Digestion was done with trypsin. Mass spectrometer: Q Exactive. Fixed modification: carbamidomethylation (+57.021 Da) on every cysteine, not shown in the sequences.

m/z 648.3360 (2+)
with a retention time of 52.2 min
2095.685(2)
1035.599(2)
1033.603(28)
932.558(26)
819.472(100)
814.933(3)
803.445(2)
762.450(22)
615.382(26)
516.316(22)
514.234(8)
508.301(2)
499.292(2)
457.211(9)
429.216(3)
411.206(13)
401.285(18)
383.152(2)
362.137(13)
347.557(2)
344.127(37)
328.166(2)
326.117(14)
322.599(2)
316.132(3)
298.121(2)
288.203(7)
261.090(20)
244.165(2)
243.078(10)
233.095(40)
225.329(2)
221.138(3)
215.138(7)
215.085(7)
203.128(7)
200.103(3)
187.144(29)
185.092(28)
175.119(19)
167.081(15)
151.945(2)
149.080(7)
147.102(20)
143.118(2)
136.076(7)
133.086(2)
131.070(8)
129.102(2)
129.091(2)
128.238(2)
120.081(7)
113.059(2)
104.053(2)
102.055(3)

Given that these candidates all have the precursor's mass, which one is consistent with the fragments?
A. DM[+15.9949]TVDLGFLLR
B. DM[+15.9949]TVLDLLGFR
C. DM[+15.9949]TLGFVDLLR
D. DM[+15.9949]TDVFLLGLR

C

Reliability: 0.99
What each peak is: 104.053 = imm(M), 120.081 = imm(F), 175.119 = y1+, 187.144 = internal-TL-CO, 215.138 = internal-TL, 288.203 = y2+, 401.285 = y3+, 499.292 = y4-NH3+, 508.301 = y9-H2O++, 516.316 = y4+, 615.382 = y5+, 762.450 = y6+, 819.472 = y7+, 932.558 = y8+, 1033.603 = y9+